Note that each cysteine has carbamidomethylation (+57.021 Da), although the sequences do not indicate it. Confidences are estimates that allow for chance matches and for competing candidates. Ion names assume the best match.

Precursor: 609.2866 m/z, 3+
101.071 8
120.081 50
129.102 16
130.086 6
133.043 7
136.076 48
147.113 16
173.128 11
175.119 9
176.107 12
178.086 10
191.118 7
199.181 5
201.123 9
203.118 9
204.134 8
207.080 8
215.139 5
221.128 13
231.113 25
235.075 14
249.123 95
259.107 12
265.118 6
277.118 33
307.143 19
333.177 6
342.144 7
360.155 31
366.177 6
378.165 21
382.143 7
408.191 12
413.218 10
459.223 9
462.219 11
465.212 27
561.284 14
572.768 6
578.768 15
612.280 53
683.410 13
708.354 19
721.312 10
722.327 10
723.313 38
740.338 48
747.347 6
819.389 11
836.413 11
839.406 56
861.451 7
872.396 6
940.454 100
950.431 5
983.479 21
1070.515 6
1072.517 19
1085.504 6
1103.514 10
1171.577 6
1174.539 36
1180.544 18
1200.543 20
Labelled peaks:
147.113 → y(1) +K
561.284 → y(5)
872.396 → y(8) +SSH
1072.517 → y(10) +SL
1171.577 → y(11) +V
249.123 → b(2) +FT
129.102 → y(1)-H2O
130.086 → y(1)-NH3
231.113 → b(2)-H2O
221.128 → a(2)
378.165 → int DYV
120.081 → imm(F)
136.076 → imm(Y)
Call: FTAGDYVSLSSHGYGHK
Conf.: 90%
Modifications: none
Formula: C82H116N22O26
Theoretical neutral mass: 1824.8431 Da
Precursor mass error: -2.8 ppm
Explained intensity: 28%
Cleavages seen: 6 of 16

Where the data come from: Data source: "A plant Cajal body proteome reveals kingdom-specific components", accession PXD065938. The analysed material came from Nicotiana benthamiana. Sample details: material: leaf nuclear fractions and isolated Cajal bodies; extract: fluorescence-activated sorted nuclei and particles, crosslink reversed; method: label-free, Orbitrap Exploris 480, top20 HCD; pooled peak list. Proteolytic enzyme: trypsin. Fragment peaks have been charge-reduced to 1+ wherever their charge could be determined.